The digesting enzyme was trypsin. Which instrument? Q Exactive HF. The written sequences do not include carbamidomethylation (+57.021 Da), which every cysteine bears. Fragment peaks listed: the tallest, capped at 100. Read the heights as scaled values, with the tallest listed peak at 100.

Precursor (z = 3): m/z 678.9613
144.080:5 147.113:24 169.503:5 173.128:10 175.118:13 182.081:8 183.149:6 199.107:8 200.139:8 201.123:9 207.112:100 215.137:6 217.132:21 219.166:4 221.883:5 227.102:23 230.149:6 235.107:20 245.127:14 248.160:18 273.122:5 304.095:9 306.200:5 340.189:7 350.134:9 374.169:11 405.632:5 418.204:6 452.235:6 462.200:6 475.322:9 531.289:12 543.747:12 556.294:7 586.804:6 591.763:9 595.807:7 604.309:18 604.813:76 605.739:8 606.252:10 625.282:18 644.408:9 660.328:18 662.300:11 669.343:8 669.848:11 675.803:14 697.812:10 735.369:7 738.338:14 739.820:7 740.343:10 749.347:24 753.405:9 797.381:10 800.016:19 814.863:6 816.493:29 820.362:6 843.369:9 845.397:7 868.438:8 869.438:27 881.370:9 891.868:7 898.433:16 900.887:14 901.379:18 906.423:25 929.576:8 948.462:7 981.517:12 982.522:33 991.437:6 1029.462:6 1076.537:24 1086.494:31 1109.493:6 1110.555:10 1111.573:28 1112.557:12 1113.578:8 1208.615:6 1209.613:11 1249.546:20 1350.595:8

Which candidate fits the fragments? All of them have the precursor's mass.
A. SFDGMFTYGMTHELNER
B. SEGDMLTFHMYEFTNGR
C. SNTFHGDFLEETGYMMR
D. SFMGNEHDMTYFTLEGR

A
Matching b and y ions: 19 for A, 2 for B, 1 for C and 3 for D.

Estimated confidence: firm
Ion assignments:
- a2, 207.112
- y9, 1086.494
- y12^2, 749.347
- b2, 235.107
- y10, 1249.546
- y10^2, 625.282
- y5, 660.328
- y7, 898.433
- y15^2, 900.887
- y11^2, 675.803
- y1, 175.118
- y4, 531.289
- y9^2, 543.747
- y6, 797.381
- y12-H2O^2, 740.343
- internal-DGM, 304.095
- y14^2, 843.369
- b3, 350.134
- y11, 1350.595
- y15-H2O^2, 891.868
- y13^2, 814.863
- y8, 1029.462
- y3, 418.204
Probable second peptide in the scan: ATKGEEDLM(ox)IITASGVLIR/3 at m/z 678.37, with y6 644.408, y8 816.493, y9 929.576, b9 991.437